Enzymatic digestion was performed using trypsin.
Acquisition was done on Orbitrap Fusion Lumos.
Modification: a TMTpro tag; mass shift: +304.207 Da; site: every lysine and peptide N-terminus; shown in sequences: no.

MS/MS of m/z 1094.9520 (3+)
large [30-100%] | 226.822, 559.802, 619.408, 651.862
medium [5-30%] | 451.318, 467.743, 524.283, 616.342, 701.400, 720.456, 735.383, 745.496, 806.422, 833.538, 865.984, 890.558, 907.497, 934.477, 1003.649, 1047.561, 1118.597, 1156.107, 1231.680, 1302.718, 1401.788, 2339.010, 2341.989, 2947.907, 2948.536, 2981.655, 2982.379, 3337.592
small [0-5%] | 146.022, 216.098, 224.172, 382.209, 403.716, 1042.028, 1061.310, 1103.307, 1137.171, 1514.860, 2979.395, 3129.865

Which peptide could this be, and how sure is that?
SLDDAQIALAVINTTYASQIGLTPAK [99%]

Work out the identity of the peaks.
216.098 int(NT); 451.318 y1; 619.408 y3; 720.456 y4; 735.383 b4; 806.422 b5; 833.538 y5; 890.558 y6; 934.477 b6; 1003.649 y7; 1047.561 b7; 1118.597 b8; 1231.680 b9; 1302.718 b10; 1401.788 b11; 1514.860 b12

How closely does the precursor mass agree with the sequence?
Taking 1094.9529 as the calculated m/z, the error equals -0.8 ppm.

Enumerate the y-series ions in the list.
y1, y3, y4, y5, y6 and y7.

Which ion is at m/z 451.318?
Ion y1 is the peak at m/z 451.318: the last residue (K), charge 1+.